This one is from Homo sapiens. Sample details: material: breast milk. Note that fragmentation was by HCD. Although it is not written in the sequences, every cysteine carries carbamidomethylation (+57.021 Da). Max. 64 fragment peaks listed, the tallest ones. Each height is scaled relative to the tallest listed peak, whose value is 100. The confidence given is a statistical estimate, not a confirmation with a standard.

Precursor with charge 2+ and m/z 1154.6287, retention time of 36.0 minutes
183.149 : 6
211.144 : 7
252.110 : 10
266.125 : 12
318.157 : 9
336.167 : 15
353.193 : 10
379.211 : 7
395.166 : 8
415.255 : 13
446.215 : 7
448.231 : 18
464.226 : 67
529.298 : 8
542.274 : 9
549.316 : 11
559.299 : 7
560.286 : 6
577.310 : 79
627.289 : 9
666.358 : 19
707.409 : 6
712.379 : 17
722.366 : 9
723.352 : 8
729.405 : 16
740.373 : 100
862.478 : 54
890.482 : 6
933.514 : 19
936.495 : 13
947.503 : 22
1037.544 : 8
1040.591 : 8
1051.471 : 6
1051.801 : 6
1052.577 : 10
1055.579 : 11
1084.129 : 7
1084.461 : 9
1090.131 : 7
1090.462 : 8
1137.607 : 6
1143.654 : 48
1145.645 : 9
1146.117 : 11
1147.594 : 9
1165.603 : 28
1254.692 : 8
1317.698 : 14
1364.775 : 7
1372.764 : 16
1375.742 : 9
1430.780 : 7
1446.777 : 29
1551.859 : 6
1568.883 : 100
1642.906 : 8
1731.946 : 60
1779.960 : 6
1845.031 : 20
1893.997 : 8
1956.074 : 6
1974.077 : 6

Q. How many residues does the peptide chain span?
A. Residues: 21.

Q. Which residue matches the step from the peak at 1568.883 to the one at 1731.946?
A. Peak-to-peak difference 163.063; matches tyrosine (Y), residue mass 163.063.

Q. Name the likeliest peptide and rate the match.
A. PTHQIYPVTQPLAPVHNPISV, probability 99%

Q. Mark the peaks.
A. 415.26 -> y4, 529.30 -> y5, 666.36 -> y6, 862.48 -> y8, 933.51 -> y9, 1143.65 -> y11, 1372.76 -> y13, 1568.88 -> y15, 1731.95 -> y16, 1845.03 -> y17, 1055.58 -> y19(2+), 336.17 -> b3, 464.23 -> b4, 577.31 -> b5, 740.37 -> b6, 936.50 -> b8, 1037.54 -> b9, 1165.60 -> b10, 1375.74 -> b12, 1446.78 -> b13, 1642.91 -> b15, 1779.96 -> b16, 890.48 -> b16(2+), 1894.00 -> b17, 947.50 -> b17(2+), 1052.58 -> b19(2+), 1254.69 -> y12-NH3, 1551.86 -> y15-NH3, 1956.07 -> y18-NH3, 318.16 -> b3-H2O, 446.22 -> b4-H2O, 559.30 -> b5-H2O, 560.29 -> b5-NH3, 722.37 -> b6-H2O, 723.35 -> b6-NH3, 1147.59 -> b10-H2O, 549.32 -> a5, 712.38 -> a6, 1137.61 -> a10, 1146.12 -> prec-NH3(2+), 183.15 -> internal-PL-CO, 211.14 -> internal-PL, 252.11 -> internal-HN, 266.13 -> internal-HQ, 379.21 -> internal-HQI, 448.23 -> internal-PVHN, 542.27 -> internal-HQIY